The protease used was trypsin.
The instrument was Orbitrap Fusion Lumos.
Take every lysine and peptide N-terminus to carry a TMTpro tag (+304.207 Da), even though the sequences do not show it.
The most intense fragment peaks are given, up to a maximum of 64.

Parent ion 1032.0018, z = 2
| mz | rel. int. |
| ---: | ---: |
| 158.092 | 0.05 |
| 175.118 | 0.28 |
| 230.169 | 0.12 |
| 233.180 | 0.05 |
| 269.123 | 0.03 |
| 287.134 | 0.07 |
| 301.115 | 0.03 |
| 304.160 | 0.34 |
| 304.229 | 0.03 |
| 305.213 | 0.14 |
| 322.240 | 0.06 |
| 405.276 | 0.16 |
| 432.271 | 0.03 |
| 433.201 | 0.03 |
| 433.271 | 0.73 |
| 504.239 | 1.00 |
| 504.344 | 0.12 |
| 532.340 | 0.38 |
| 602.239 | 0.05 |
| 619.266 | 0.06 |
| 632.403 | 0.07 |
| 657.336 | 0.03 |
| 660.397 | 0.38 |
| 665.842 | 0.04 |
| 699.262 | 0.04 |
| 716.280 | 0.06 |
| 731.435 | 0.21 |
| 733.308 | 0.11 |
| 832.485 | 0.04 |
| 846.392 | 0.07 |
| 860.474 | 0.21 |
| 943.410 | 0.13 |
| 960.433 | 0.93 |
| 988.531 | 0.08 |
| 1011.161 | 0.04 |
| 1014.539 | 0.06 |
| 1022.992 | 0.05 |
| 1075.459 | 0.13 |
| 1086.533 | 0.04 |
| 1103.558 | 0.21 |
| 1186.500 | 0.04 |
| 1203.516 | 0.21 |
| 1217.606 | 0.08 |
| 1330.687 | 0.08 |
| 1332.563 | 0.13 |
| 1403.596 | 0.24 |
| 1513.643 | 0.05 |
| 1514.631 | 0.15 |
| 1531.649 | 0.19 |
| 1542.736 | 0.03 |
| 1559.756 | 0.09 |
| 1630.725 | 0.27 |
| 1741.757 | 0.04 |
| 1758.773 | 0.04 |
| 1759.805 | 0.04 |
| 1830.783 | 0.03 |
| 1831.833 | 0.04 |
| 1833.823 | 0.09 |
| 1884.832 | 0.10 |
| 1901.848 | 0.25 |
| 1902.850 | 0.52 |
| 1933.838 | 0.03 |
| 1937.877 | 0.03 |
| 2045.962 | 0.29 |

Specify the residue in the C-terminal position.
R = arginine.

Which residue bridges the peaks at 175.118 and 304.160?
With a residue mass of 129.043, glutamate (E) matches the gap of 129.042.

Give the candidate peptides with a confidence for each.
#1 QVQAEQDNLNDAEER (99%)

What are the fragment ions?
* 158.092 = y1-NH3
* 175.118 = y1
* 287.134 = y2-NH3
* 301.115 = internal NDA
* 304.160 = y2
* 305.213 = intact tag
* 405.276 = a1
* 433.201 = y3
* 433.271 = b1
* 504.239 = y4
* 504.344 = a2
* 532.340 = b2
* 602.239 = y5-NH3
* 619.266 = y5
* 632.403 = a3
* 660.397 = b3
* 716.280 = y6-NH3
* 731.435 = b4
* 733.308 = y6
* 832.485 = a5
* 846.392 = y7
* 860.474 = b5
* 943.410 = y8-NH3
* 960.433 = y8
* 988.531 = b6
* 1022.992 = parent-H2O 2+
* 1075.459 = y9
* 1086.533 = b7-NH3
* 1103.558 = b7
* 1186.500 = y10-NH3
* 1203.516 = y10
* 1217.606 = b8
* 1330.687 = b9
* 1332.563 = y11
* 1403.596 = y12
* 1513.643 = y13-H2O
* 1514.631 = y13-NH3
* 1531.649 = y13
* 1542.736 = b11-NH3
* 1559.756 = b11
* 1630.725 = y14

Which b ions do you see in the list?
b1, b2, b3, b4, b5, b6, b7, b8, b9 and b11.